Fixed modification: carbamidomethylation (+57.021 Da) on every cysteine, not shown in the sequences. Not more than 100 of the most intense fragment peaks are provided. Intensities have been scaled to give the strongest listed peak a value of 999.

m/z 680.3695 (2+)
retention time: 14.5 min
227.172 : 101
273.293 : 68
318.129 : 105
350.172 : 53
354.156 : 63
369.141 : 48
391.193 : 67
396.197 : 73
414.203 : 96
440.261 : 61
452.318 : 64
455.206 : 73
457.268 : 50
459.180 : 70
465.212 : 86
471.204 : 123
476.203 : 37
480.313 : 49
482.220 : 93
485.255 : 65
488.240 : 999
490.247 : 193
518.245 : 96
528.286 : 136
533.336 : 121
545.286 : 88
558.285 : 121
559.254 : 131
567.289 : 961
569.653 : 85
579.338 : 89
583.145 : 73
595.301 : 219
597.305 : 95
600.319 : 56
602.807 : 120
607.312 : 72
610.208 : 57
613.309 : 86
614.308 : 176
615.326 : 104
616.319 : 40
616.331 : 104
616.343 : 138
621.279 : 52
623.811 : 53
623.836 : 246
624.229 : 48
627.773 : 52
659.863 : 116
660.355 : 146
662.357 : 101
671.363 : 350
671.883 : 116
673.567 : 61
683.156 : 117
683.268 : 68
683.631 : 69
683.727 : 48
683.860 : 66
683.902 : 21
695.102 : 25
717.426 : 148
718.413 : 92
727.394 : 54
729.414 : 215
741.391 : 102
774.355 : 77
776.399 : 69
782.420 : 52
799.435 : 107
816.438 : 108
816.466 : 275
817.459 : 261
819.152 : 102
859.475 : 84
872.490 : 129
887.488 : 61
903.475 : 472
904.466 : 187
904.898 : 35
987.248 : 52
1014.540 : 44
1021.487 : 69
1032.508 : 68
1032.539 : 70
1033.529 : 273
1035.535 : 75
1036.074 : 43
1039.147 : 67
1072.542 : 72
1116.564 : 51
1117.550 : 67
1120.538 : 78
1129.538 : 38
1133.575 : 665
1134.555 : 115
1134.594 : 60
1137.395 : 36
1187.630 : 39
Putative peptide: LLTESSLKPTDR [almost certain]
Molecular formula: C58H102N16O21; Precursor error: -11.8 ppm; Explained intensity: 43%; Backbone bonds with an ion: 9 of 11; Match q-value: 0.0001; Neutral mass: 1358.724 Da; Specificity: one end was not made by the enzyme
Marked peaks: 488.240: y4 | 567.289: y10^2 | 1133.575: y10 | 903.475: y8 | 671.363: parent-H2O^2 | 816.466: y7 | 623.836: y11^2 | 729.414: y6 | 616.343: y5 | 558.285: y10-H2O^2 | 799.435: y7-NH3 | 318.129: int. TES | 615.326: y11-NH3^2 | 227.172: b2 | 613.309: b6-H2O | 1032.539: y9 | 391.193: y3 | 1116.564: y10-NH3 | 457.268: b4 | 1014.540: y9-H2O

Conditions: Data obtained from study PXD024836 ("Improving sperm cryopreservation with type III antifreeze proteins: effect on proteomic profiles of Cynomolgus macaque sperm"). Proteins were digested with trypsin. Instrument used: timsTOF Pro.